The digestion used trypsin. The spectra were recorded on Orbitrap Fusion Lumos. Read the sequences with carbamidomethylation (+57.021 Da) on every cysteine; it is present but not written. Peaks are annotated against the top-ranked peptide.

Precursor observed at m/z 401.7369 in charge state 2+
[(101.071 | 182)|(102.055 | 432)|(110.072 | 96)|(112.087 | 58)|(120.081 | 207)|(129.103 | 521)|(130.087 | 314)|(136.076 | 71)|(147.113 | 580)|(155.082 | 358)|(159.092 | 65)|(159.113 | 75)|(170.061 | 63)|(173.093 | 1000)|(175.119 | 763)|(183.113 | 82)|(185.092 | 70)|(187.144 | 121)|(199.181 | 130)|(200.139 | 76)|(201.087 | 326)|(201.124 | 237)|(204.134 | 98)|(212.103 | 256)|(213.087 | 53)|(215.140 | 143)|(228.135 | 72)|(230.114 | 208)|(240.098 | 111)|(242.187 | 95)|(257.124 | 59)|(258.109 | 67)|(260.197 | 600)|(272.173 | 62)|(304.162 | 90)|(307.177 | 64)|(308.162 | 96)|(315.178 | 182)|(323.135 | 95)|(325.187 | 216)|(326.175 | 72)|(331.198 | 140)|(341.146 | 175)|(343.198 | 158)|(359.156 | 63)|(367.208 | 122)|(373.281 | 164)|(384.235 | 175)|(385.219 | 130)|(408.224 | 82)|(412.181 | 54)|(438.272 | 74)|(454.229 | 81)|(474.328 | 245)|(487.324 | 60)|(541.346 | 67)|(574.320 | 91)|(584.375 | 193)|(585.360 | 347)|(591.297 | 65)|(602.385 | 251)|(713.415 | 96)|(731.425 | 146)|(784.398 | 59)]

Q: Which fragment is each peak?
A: 147.113 y1+ +K, 260.197 y2+ +L, 373.281 y3+ +I, 474.328 y4+ +T, 602.385 y5+ +Q, 731.425 y6+ +E, 201.087 b2+ +AE, 129.103 y1-H2O+, 130.087 y1-NH3+, 242.187 y2-H2O+, 584.375 y5-H2O+, 585.360 y5-NH3+, 713.415 y6-H2O+, 412.181 b4-H2O+, 173.093 a2+, 325.187 internal QTI-H2O, 341.146 internal EQT-H2O, 343.198 internal QTI, 359.156 internal EQT, 101.071 imm(Q), 102.055 imm(E)

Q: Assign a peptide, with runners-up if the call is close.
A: AEQTILK (99%)

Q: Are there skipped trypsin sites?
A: There are none.

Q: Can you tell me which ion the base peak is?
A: mz=173.093; ion=a2+; description=the first 2 residues (AE), charge 1+, minus CO

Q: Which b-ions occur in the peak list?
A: b2.

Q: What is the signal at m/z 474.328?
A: m/z 474.328: y4+, the last 4 residues (TILK), charge 1+.